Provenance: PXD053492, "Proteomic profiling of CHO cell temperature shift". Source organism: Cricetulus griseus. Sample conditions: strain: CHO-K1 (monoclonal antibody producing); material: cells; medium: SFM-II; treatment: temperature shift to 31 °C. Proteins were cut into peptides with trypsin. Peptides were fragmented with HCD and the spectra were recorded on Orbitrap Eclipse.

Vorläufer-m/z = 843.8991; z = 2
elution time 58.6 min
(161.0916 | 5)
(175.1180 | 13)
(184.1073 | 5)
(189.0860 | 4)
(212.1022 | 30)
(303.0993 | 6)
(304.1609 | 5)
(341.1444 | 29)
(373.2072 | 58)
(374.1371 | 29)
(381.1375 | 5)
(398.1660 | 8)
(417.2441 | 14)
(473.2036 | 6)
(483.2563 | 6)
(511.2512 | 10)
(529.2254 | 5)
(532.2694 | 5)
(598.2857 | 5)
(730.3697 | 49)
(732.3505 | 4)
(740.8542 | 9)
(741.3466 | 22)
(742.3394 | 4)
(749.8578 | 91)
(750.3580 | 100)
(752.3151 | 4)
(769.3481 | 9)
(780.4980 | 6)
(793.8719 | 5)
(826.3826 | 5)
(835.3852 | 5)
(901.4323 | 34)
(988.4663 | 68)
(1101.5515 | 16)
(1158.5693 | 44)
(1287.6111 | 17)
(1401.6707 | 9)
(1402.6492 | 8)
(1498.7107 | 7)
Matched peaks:
  750.3580 y14^2 iso1
  749.8578 y14^2
  988.4663 y9
  730.3697 y6
  1158.5693 y11
  901.4323 y8
  212.1022 int. PN
  341.1444 int. PNE
  741.3466 y14-NH3^2
  1287.6111 y12
  1101.5515 y10
  417.2441 y3
  175.1180 y1
  511.2512 int. PNEGL
  740.8542 y14-H2O^2
  1401.6707 y13
  398.1660 int. PNEG
  1498.7107 y14
  304.1609 y2
  184.1073 int. PN-CO
  529.2254 b5
  161.0916 a2
  532.2694 y4
  835.3852 parent-NH3^2
  189.0860 b2
Proposed peptides:
1) TSPNEGLSGNPTDLER, very high
Modifications: none | Elemental formula: C68H111N21O29 | Calculated mass: 1685.7857 Da | Precursor mass error: -1.2 ppm | Explained intensity: 79% | Cleavages seen: 12 of 15 | Observed mass: 1685.784 Da | Order taken from the database: T1-S2, G9-N10, P11-T12